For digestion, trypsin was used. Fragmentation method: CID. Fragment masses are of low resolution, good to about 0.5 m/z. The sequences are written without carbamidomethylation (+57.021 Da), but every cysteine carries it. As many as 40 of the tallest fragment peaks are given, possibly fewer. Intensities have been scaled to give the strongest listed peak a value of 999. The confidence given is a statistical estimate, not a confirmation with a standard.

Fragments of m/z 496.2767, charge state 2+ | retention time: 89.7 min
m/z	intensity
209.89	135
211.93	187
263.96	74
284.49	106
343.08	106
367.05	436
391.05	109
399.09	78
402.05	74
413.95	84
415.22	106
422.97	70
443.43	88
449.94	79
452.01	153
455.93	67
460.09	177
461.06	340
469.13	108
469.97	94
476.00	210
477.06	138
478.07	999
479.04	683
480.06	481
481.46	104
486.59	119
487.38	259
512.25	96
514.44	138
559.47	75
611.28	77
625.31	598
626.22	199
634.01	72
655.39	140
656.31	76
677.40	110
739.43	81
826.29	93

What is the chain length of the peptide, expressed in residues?
9 amino acid residues.

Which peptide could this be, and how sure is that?
  ALVDLINSF (0.99)

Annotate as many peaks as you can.
625.31 b6
367.05 y3
487.38 precursor-H2O 2+
626.22 b6 iso1
512.25 b5
826.29 b8
739.43 b7
399.09 b4

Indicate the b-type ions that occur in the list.
b4, b5, b6, b7 and b8.

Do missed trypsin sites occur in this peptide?
It has none.